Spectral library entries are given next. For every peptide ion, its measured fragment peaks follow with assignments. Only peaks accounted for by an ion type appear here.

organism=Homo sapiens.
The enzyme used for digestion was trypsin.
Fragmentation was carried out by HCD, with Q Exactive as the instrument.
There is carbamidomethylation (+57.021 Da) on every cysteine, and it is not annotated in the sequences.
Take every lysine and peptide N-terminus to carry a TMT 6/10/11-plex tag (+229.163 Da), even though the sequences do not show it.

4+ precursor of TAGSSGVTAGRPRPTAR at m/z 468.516
	145.097   10 internal TA-CO
	158.092   8 y1-NH3
	173.092   8 internal TA
	175.119   43 y1
	230.170   27 cleaved tag
	331.218   10 b1
	340.694   6 y6-NH3 2+
	349.207   6 y6 2+
	361.543   17 y10 3+
	402.255   25 b2
	413.573   8 y12 3+
	444.257   26 y4
	447.256   32 y8-NH3 2+
	459.276   58 b3
	482.776   46 y9-NH3 2+
	491.289   10 y9 2+
	514.283   6 y16 3+
	528.297   20 b4-H2O
	533.299   89 y10-NH3 2+
	541.811   39 y10 2+
	546.309   45 b4
	582.834   15 y11-NH3 2+
	605.346   9 a5
	611.343   23 y12-NH3 2+
	615.332   8 b5-H2O
	619.857   7 y12 2+
	633.340   16 b5
	654.858   13 y13-NH3 2+
	662.372   7 a6
	672.350   17 b6-H2O
	680.383   19 y6-NH3
	690.362   100 b6
	697.412   6 y6
	726.887   6 y15-NH3 2+
	727.389   7 y15-NH3 2+ isotope
	735.398   10 y15 2+
	770.919   8 y16 2+
	771.422   8 b7-H2O
	789.426   7 b7
Match probability: 99%